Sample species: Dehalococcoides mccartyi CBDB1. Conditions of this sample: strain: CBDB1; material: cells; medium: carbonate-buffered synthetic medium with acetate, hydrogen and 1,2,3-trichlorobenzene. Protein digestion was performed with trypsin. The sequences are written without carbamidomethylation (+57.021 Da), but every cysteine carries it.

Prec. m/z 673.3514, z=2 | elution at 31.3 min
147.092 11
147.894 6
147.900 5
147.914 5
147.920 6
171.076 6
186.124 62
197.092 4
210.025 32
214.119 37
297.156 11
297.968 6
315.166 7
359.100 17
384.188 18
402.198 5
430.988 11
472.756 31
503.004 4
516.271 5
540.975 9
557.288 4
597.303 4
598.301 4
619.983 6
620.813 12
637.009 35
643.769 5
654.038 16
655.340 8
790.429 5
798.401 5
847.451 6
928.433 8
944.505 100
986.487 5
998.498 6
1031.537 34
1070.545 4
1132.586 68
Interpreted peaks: y8 790.429, y9 847.451, y10 944.505, y10^2 472.756, y11 1031.537, y11^2 516.271, y12 1132.586, b2 214.119, b3 315.166, b4 402.198, b2-17 197.092, b3-18 297.156, b4-18 384.188, a2 186.124
Candidates:
#1 NVTSPGGTTAEAIK - 0.90
Modifications: none
Molecular formula: C56H96N16O22
Theoretical neutral mass: 1344.6885 Da
Precursor error: -0.2 ppm
Matched intensity: 62%
Protein's organism: Dehalococcoides mccartyi
Measured neutral mass: 1344.688 Da
Stretches of unproven order: N1-V2, G7-K14